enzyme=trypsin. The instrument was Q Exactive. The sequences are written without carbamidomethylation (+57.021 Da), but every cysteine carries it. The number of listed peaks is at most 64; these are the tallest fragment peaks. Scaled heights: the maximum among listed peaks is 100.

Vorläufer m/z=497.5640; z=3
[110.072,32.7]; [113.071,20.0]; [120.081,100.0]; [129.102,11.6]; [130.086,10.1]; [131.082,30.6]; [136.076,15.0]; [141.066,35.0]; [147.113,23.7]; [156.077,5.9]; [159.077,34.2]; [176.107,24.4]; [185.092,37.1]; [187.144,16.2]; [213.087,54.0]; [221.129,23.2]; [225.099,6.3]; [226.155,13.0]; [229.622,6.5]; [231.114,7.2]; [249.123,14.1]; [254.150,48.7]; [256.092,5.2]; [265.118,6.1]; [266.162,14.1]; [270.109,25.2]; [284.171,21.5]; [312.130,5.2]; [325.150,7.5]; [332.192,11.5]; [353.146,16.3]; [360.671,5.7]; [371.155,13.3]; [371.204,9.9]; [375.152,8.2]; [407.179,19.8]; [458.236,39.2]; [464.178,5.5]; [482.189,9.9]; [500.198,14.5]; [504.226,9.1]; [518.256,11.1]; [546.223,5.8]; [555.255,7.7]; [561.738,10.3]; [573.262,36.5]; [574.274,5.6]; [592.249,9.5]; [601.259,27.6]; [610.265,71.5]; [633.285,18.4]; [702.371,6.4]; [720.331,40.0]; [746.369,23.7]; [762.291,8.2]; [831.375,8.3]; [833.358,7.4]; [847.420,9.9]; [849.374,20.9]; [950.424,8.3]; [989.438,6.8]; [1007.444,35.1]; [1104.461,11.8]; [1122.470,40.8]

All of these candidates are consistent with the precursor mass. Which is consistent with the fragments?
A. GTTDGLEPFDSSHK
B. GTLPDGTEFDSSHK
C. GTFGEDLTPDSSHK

GTLPDGTEFDSSHK, choice B. b and y ions with a match: 10 for A, 16 for B and 8 for C.

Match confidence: 99%
Assigned peaks: {"y1": 147.113, "y2": 284.171, "y3": 371.204, "y4": 458.236, "y4^2+": 229.622, "y5": 573.262, "y6": 720.331, "y6^2+": 360.671, "y7": 849.374, "y8": 950.424, "y9": 1007.444, "y9^2+": 504.226, "y10": 1122.470, "y10^2+": 561.738, "y11^2+": 610.265, "y11^3+": 407.179, "b2": 159.077, "y1-H2O": 129.102, "y1-NH3": 130.086, "y2-H2O": 266.162, "y5-H2O": 555.255, "y9-H2O": 989.438, "y10-H2O": 1104.461, "y11-H2O^2+": 601.259, "b2-H2O": 141.066, "b3-H2O": 254.150, "a2": 131.082, "internal-PD-CO": 185.092, "internal-PD": 213.087, "internal-SH": 225.099, "internal-PDG": 270.109, "internal-SSH": 312.130, "internal-PDGT": 371.155, "internal-PDGTE": 500.198, "imm H": 110.072, "imm F": 120.081}